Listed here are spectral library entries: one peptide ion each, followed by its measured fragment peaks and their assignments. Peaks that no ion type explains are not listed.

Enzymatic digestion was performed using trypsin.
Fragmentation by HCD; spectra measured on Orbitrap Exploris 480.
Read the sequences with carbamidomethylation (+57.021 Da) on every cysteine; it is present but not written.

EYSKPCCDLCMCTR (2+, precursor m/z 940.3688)
136.075 1 imm(Y)
175.119 3 y(1)
198.123 6 internal SK-H2O
216.134 41 internal SK
265.118 7 a(2)
275.102 2 b(2)-H2O
276.166 2 y(2)
293.112 5 b(2)
362.133 4 b(3)-H2O
379.197 2 internal YSK
380.145 5 b(3)
436.197 2 y(3)
490.228 3 b(4)-H2O
508.238 2 b(4)
533.146 1 internal PCCD
567.236 2 y(4)
605.293 1 b(5)
686.749 17 y(10)++
727.268 5 y(5)
741.795 1 y(11)-H2O++
750.797 13 y(11)++
794.312 12 y(12)++
840.351 9 y(6)
875.846 4 y(13)++
931.359 37 precursor-H2O++
955.376 4 y(7)
1040.385 3 b(8)
1115.408 5 y(8)
1275.438 5 y(9)
1355.454 2 y(10)-NH3
1372.492 100 y(10)
1500.590 1 y(11)
1587.609 2 y(12)
Match confidence: 99%

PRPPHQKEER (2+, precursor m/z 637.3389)
101.071 4 imm(Q)
102.055 13 imm(E)
110.071 25 imm(H)
112.087 5 imm(R-NH3)
175.119 40 y(1)
195.112 11 internal PP
237.134 8 b(2)-NH3
254.160 94 b(2)
304.161 47 y(2)
413.710 4 y(6)++
510.763 28 y(8)++
550.288 3 b(9)++
580.302 4 y(9)-NH3++
585.321 3 b(5)
588.813 3 y(9)++
628.337 8 precursor-H2O++
628.828 51 precursor-NH3++
689.363 3 y(5)
713.388 3 b(6)
826.421 3 y(6)
841.490 4 b(7)
923.463 5 y(7)
942.530 5 a(8)
970.522 28 b(8)
1003.498 9 y(8)-NH3
1020.520 100 y(8)
1071.572 4 a(9)
1099.564 17 b(9)
Match confidence: 99%

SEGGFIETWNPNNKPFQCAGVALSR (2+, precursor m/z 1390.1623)
175.119 13 y(1)
262.150 13 y(2)
375.238 8 y(3)
446.271 20 y(4)
454.238 10 internal PNNK
460.181 6 b(5)-H2O
478.193 8 b(5)
573.270 5 b(6)-H2O
591.273 7 b(6)
602.359 13 y(6)
673.392 7 y(7)
720.319 8 b(7)
803.355 10 b(8)-H2O
821.371 9 b(8)
829.923 7 y(15)++
830.421 9 y(15)++ isotope
833.430 13 y(8)
886.942 6 y(16)++
961.481 9 y(9)
979.983 6 y(17)++
989.431 12 b(9)-H2O
1007.447 7 b(9)
1030.510 21 y(18)++
1095.026 14 y(19)++
1103.478 9 b(10)-H2O
1104.463 10 b(10)-NH3
1121.489 19 b(10)
1151.570 7 y(20)++
1205.607 100 y(11)
1282.132 17 y(23)++
1282.631 32 y(23)++ isotope
1333.701 15 y(12)
1381.177 16 precursor-H2O++
1381.661 71 precursor-NH3++
1561.781 5 y(14)
1574.715 12 b(14)
1658.846 64 y(15)
1772.895 21 y(16)
1958.969 7 y(17)
2060.000 5 y(18)
Match confidence: 99%

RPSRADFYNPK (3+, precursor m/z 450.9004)
120.081 91 imm(F)
129.102 100 y(1)-H2O
130.086 18 y(1)-NH3
136.076 84 imm(Y)
147.113 21 y(1)
226.155 15 y(2)-H2O
244.165 18 y(2)
276.154 6 b(5)-NH3++
342.181 12 b(6)++
415.715 7 b(7)++
445.231 9 precursor-NH3+++
497.245 7 b(8)++
554.270 41 b(9)++
Match confidence: 99%